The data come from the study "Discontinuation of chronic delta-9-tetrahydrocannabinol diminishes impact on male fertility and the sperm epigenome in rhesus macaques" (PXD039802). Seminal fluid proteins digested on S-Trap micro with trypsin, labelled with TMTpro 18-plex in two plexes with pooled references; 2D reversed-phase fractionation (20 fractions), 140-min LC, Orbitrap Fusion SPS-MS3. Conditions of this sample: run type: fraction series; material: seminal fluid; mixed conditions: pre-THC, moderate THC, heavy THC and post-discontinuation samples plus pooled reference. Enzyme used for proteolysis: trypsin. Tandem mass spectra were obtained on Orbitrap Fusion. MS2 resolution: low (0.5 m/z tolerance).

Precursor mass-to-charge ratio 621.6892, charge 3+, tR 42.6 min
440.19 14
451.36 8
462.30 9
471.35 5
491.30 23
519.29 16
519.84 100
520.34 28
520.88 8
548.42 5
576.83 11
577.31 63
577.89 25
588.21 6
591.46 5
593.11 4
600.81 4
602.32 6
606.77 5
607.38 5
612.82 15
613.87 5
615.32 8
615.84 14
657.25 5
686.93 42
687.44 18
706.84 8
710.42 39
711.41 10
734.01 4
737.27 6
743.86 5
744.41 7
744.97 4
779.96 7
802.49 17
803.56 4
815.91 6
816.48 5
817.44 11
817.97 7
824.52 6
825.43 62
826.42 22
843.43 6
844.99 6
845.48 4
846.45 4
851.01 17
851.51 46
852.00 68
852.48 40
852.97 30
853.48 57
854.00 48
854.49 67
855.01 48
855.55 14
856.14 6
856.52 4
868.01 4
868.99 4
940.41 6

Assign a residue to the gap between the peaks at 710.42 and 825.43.
Gap 115.01: aspartate (D), residue mass 115.03.

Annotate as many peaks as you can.
451.36 [y1 +K[TMTpro]]; 710.42 [y3 +C[Carbamidomethyl]V]; 825.43 [y4 +D]; 940.41 [y5 +D]; 686.93 [y6++ +K[TMTpro]]; 744.41 [y7++ +D]; 491.30 [b2 +[TMTpro]-AD]; 519.84 [b4++ +K[TMTpro]D]; 577.31 [b5++ +D]; 706.84 [b7++ +C[Carbamidomethyl]V]; 615.84 [prec-H2O+++]; 711.41 [y3 isotope]; 826.42 [y4 isotope]

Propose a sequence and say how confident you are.
[TMTpro]-ADK[TMTpro]DDC[Carbamidomethyl]VK[TMTpro]
Confidence in the match: near certain

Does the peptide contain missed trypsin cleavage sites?
It contains 1, located after K3.

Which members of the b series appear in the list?
b2, b4, b5 and b7.